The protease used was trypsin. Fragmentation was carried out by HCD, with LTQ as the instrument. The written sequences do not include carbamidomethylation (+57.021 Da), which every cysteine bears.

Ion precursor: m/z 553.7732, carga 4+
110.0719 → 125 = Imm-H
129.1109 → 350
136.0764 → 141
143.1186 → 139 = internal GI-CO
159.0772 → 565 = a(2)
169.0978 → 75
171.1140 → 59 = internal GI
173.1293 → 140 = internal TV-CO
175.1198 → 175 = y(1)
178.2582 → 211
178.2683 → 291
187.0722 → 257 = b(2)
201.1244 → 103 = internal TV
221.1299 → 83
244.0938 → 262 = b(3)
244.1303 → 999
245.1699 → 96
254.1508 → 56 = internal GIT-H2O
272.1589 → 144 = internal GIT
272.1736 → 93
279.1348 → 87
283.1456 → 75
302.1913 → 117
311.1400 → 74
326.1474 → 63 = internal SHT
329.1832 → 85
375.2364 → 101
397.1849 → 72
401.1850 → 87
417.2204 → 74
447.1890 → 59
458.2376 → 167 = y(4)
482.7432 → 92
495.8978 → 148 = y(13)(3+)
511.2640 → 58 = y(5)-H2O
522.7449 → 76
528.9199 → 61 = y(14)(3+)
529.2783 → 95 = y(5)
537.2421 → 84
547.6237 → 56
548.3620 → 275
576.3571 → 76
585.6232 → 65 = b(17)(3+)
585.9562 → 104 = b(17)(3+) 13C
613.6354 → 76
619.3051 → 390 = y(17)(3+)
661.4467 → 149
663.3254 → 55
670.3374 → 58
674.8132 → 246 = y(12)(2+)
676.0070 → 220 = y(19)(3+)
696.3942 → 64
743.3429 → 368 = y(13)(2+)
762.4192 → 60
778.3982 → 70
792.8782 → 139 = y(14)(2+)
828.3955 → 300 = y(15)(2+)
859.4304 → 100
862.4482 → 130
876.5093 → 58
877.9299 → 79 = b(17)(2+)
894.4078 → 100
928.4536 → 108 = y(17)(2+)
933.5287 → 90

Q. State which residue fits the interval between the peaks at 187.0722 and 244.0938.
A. Here the gap is 57.0216, a match for glycine (G) with its residue mass of 57.0215.

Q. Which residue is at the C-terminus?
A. Residue: arginine (R).

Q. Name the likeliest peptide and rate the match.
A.
- DAGITVAVHGWSHTNHAGPER - 99%

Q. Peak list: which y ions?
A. y1, y4, y5, y12, y13, y14, y15, y17 and y19.

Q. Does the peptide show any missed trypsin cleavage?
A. The peptide contains none.